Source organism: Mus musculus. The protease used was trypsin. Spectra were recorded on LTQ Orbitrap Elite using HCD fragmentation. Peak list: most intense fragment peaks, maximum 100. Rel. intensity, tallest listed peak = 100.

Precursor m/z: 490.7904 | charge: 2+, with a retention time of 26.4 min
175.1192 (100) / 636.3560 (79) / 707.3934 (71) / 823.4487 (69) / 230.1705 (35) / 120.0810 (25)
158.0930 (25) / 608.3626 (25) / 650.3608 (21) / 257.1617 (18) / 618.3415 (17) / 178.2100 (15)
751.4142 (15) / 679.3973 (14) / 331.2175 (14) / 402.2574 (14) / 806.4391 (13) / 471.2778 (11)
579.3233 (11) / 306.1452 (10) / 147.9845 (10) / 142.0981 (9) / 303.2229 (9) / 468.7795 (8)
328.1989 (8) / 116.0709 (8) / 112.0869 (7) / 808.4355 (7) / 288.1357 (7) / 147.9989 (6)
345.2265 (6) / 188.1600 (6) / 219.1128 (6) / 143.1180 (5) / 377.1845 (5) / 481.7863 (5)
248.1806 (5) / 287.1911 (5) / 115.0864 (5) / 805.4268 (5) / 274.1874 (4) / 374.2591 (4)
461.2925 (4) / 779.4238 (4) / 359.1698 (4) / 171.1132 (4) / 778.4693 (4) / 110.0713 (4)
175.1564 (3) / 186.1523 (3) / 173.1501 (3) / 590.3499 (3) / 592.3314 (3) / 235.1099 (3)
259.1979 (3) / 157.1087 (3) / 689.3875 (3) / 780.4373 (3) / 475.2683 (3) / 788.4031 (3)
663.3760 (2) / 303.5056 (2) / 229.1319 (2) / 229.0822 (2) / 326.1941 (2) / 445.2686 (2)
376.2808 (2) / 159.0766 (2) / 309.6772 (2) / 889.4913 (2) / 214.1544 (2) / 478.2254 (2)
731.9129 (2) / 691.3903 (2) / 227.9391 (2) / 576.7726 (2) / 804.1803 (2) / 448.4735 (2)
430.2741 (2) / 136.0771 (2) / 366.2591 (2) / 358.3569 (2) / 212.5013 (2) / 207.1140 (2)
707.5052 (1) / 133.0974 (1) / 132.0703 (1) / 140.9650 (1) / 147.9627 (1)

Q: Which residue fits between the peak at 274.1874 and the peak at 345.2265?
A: The residue mass of alanine (A) is 71.0371, which matches the gap of 71.0391.

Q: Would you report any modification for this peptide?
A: Yes, it carries a TMT 6/10/11-plex tag on the N-terminus.

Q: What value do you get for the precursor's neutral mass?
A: With 1.00728 as the proton mass, (m/z − 1.00728) × 2 = 979.566 Da.

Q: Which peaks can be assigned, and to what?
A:
  175.1192 y1
  274.1874 y2
  345.2265 y3
  579.3233 y5
  650.3608 y6
  331.2175 b1
  402.2574 b2
  636.3560 b4
  707.3934 b5
  157.1087 y1-H2O
  158.0930 y1-NH3
  257.1617 y2-NH3
  328.1989 y3-NH3
  475.2683 y4-NH3
  471.2778 b3-H2O
  618.3415 b4-H2O
  689.3875 b5-H2O
  303.2229 a1
  374.2591 a2
  461.2925 a3
  608.3626 a4
  679.3973 a5
  481.7863 precursor-H2O^2
  143.1180 internal AV-CO
  159.0766 internal AS
  171.1132 internal AV
  207.1140 internal SF-CO
  219.1128 internal FA
  235.1099 internal SF
  288.1357 internal ASF-H2O
  306.1452 internal ASF
  377.1845 internal ASFA
  112.0869 Imm-R-NH3
  120.0810 Imm-F
  230.1705 cleaved tag

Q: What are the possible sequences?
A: (+229.16)-TASFAVR - 90%

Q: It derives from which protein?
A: Sorting and assembly machinery component 50 homolog (Samm50, Q8BGH2), residues 241 to 247.

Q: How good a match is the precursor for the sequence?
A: Calculated m/z: 490.7900; error: +0.9 ppm.

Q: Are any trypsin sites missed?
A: No missed sites.

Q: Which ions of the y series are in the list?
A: y1, y2, y3, y5 and y6.